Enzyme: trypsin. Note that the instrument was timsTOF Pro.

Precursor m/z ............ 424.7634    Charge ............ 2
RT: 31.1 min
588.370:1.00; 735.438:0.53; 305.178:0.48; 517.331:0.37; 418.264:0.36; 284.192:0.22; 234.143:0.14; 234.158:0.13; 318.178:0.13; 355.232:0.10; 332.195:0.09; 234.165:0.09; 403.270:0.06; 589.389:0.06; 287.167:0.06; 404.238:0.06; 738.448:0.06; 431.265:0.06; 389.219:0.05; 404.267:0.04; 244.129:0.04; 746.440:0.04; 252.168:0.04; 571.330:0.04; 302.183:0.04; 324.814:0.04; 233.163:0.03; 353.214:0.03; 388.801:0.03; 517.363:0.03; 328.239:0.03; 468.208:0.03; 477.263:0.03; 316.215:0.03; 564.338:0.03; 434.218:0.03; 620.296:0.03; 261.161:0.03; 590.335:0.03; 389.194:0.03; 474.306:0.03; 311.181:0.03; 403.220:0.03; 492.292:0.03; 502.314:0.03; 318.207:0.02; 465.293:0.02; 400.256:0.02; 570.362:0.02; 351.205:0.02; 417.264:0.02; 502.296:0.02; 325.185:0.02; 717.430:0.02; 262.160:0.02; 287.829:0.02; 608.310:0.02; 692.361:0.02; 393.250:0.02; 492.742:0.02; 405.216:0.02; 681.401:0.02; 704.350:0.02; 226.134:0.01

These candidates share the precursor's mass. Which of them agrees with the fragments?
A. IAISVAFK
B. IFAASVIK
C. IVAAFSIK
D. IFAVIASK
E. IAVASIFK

(D)

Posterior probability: 0.99
Assignments: 233.163 = a2, 234.143 = y2, 261.161 = b2, 287.167 = y3-H2O, 305.178 = y3, 318.178 = internal FAV, 332.195 = b3, 355.232 = internal AVIA, 400.256 = y4-H2O, 403.270 = a4, 418.264 = y4, 431.265 = b4, 517.331 = y5, 570.362 = y6-H2O, 588.370 = y6, 717.430 = y7-H2O, 735.438 = y7